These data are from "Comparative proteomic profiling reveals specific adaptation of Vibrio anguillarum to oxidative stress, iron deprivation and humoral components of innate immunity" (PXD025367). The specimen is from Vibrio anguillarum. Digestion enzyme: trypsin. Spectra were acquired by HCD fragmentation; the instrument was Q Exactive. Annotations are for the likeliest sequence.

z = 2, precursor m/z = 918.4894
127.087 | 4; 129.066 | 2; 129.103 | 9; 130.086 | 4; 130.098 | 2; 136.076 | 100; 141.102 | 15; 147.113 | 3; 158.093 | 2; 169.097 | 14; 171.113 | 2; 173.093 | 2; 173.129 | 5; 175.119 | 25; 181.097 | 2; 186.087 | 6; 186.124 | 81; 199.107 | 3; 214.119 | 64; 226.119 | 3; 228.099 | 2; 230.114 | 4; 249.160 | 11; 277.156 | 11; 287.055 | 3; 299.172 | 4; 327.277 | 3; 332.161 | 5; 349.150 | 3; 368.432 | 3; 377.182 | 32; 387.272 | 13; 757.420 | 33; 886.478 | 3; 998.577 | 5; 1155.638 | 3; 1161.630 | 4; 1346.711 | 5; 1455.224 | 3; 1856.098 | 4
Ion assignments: [(175.12, "y1"), (387.27, "y3"), (757.42, "y7"), (1161.63, "y10"), (1346.71, "y12"), (214.12, "b2"), (377.18, "b3"), (158.09, "y1-NH3"), (186.12, "a2"), (171.11, "internal LG"), (186.09, "internal GQ"), (226.12, "internal QP"), (249.16, "internal YL-CO"), (277.16, "internal YL"), (299.17, "internal LGQ"), (349.15, "internal GQY"), (136.08, "Y immonium")]
Assignment: NVYLGQYLQPGTDIVR
Assignment confidence: high
Mods: none; Elemental formula: C83H130N22O25; Mass error: +3.5 ppm; Measured neutral mass: 1834.964 Da